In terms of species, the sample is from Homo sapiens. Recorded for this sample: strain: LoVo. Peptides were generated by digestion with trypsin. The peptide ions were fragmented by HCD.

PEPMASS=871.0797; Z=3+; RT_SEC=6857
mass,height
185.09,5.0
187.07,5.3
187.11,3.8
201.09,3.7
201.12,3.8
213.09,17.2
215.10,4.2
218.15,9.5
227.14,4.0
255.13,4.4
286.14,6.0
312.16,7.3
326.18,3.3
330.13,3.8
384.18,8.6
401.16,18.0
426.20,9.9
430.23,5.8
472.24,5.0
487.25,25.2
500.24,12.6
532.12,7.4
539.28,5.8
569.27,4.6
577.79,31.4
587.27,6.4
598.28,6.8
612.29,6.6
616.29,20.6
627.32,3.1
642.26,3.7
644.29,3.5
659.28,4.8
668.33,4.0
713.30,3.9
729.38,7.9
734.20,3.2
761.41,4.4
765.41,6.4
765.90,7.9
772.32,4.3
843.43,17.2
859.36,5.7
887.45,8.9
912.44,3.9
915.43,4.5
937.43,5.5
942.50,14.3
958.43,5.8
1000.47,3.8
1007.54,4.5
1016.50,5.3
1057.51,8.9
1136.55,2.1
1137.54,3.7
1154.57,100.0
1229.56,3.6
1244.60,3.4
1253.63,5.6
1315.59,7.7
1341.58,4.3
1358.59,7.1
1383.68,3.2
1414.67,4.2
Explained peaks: 218.15 (y2), 430.23 (y4), 487.25 (y5), 616.29 (y6), 729.38 (y7), 843.43 (y8), 942.50 (y9), 1057.51 (y10), 1154.57 (y11), 577.79 (y11^2), 1253.63 (y12), 627.32 (y12^2), 187.07 (b2), 286.14 (b3), 401.16 (b4), 500.24 (b5), 587.27 (b6), 644.29 (b7), 912.44 (b9), 1229.56 (b12), 1358.59 (b13), 201.12 (y2-17), 598.28 (y6-18), 1136.55 (y11-18), 1137.54 (y11-17), 569.27 (y11-17^2), 472.24 (a5), 185.09 (int. PD-28), 187.11 (int. VS), 201.09 (int. AE), 213.09 (int. PD), 215.10 (int. DV), 312.16 (int. VPD), 326.18 (int. GPK(+43.01)), 330.13 (int. DVD), 426.20 (int. PDVN), 539.28 (int. PDVNI)
Candidate peptides:
1. ADVDVSGPK(+43.01)MDAEVPDVNIEGPDAK [99%]
Explained intensity: 74% | Backbone bonds with an ion: 18 of 24 | From protein: Neuroblast differentiation-associated protein AHNAK (AHNAK, Q09666)